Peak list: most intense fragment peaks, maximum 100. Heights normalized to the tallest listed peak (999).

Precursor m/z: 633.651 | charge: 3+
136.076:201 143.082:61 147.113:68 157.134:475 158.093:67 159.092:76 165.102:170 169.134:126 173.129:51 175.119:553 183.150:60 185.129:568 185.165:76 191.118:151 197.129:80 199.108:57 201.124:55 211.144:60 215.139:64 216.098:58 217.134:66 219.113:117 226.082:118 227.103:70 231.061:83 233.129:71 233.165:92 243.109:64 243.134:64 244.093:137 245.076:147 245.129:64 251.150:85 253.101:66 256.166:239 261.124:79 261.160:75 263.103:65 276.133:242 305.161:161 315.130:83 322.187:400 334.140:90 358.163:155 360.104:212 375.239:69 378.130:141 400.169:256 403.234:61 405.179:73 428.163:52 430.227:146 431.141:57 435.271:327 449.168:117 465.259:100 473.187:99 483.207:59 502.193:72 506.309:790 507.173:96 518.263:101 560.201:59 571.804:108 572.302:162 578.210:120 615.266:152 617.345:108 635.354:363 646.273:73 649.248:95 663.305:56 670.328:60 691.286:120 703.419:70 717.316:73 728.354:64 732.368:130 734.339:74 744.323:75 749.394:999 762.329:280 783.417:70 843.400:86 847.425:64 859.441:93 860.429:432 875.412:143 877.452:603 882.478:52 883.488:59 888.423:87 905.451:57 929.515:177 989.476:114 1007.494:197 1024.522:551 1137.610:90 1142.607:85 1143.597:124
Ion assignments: 175.119 (y1 +R), 322.187 (y2 +F), 435.271 (y3 +L), 506.309 (y4 +A), 635.354 (y5 +E), 749.394 (y6 +N), 877.452 (y7 +Q), 1024.522 (y8 +F), 1137.610 (y9 +I), 185.129 (b2 +LA), 256.166 (b3 +A), 403.234 (b4 +F), 518.263 (b5 +D), 762.329 (b7 +DE), 875.412 (b8 +I), 158.093 (y1-17), 305.161 (y2-17), 617.345 (y5-18), 732.368 (y6-17), 859.441 (y7-18), 860.429 (y7-17), 430.227 (y7-18(2+)), 1007.494 (y8-17), 744.323 (b7-18), 157.134 (a2), 375.239 (a4), 734.339 (a7), 847.425 (a8), 143.082 (int. AA), 191.118 (int. AF-28), 215.139 (int. EI-28), 216.098 (int. NE-28), 219.113 (int. AF), 226.082 (int. NE-18), 231.061 (int. DD), 233.165 (int. IF-28), 243.109 (int. QN), 243.134 (int. EI), 244.093 (int. NE), 245.076 (int. DE), 261.160 (int. IF), 263.103 (int. FD), 276.133 (int. FQ), 315.130 (int. NEA), 334.140 (int. AFD), 358.163 (int. DEI), 360.104 (int. DDE), 378.130 (int. FDD), 405.179 (int. AAFD), 449.168 (int. AFDD), 473.187 (int. DDEI), 507.173 (int. FDDE)
Interpretation: LAAFDDEIFQNEALFR (prob. 0.99)
Mods: none | Monoisotopic mass: 1897.9210 Da | Explained intensity: 71% | Cleavages seen: 13 of 15 | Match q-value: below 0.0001 | Protein: Peptidyl-dipeptidase Dcp (dcp, Q1DA16) | Residues: 143-158 | Order taken from the database: L1-A2, D6-E7

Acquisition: The analysed material came from Myxococcus xanthus DK 1622. Conditions of this sample: strain: DK1622 derivative. Proteins were proteolysed with trypsin. Source instrument: Q Exactive.